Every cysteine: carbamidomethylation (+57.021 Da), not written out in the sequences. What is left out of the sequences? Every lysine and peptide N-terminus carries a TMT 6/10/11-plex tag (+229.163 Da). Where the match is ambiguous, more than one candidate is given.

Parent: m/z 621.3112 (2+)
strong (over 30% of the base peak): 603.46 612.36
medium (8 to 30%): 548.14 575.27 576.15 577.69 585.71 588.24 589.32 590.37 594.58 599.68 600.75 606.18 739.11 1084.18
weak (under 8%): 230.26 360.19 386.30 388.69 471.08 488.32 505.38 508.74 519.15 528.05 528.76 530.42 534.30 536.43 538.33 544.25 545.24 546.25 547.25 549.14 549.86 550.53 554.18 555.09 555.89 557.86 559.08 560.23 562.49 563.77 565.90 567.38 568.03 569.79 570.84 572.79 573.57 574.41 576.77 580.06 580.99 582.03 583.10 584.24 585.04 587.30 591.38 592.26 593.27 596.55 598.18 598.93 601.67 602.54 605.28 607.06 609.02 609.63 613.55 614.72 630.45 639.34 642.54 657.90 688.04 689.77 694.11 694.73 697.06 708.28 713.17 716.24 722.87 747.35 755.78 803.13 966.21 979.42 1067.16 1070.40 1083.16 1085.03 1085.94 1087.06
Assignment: GTCPASYTR
Match probability: 90%
Modified residues: only the fixed ones | Calculated mass: 1240.6073 Da | Cleavages seen: 1 of 8 | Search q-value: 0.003
Peak assignments: {"p-H2O 2+": 612.36, "b3": 548.14, "b3 isotope": 549.14, "a2": 360.19}

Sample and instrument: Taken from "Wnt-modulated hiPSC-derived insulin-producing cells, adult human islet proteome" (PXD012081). The sample analysed here came from Homo sapiens. Sample conditions: run type: fraction series; material: hiPSC-derived pancreatic endocrine cells and adult pancreatic islets (mixed in TMT pool); extract: basic pH reversed-phase peptide fraction. Proteolysis: trypsin. MS instrument: Orbitrap Fusion | fragmentation: CID. Fragments were measured at unit resolution, so match them within 0.5 m/z.